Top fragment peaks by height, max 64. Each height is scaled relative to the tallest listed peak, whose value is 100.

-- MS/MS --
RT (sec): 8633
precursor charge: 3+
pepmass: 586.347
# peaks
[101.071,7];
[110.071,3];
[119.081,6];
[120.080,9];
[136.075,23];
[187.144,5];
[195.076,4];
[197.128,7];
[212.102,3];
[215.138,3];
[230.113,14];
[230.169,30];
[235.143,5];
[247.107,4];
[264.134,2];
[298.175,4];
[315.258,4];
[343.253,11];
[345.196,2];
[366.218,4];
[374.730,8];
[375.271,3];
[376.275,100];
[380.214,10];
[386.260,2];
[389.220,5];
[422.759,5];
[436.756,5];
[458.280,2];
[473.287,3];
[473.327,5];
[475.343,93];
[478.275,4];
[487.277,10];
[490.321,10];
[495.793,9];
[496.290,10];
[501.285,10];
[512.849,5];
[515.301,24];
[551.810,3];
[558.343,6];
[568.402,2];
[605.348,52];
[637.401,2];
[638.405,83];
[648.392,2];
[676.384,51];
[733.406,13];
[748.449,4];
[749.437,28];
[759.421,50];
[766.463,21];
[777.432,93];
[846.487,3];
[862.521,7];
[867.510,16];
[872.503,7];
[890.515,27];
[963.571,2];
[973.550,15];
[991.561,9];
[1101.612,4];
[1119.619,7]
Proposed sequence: [TMT6plex]-LFDATLTQYVK[TMT6plex]
Match probability: 0.99
Chemical formula: C77[13C]8H135N15[15N]2O22
Backbone bonds with an ion: 10 of 10
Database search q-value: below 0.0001
Protein's organism: Felis catus
Observed mass: 1756.019 Da
Order not shown by the fragments: none
Identified fragments: 101.071 [imm. Q], 120.080 [imm. F], 136.075 [imm. Y], 187.144 [int TL-CO], 197.128 [int TL-H2O], 212.102 [int TQ-H2O], 215.138 [int TL], 230.113 [int TQ], 230.169 [intact tag], 315.258 [a1], 343.253 [b1], 376.275 [y1], 475.343 [y2], 490.321 [b2], 605.348 [b3], 638.405 [y3], 648.392 [a4], 676.384 [b4], 748.449 [y4-H2O], 749.437 [y4-NH3], 759.421 [b5-H2O], 766.463 [y4], 777.432 [b5], 862.521 [a6], 867.510 [y5], 872.503 [b6-H2O], 890.515 [b6], 963.571 [y6-NH3], 973.550 [b7-H2O], 991.561 [b7], 1101.612 [b8-H2O], 1119.619 [b8]

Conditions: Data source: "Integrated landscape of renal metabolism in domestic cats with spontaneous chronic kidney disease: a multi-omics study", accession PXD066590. Species: Felis catus. Recorded for this sample: material: kidney cortex. The digestion used trypsin. Analysis was carried out on Orbitrap Fusion Lumos.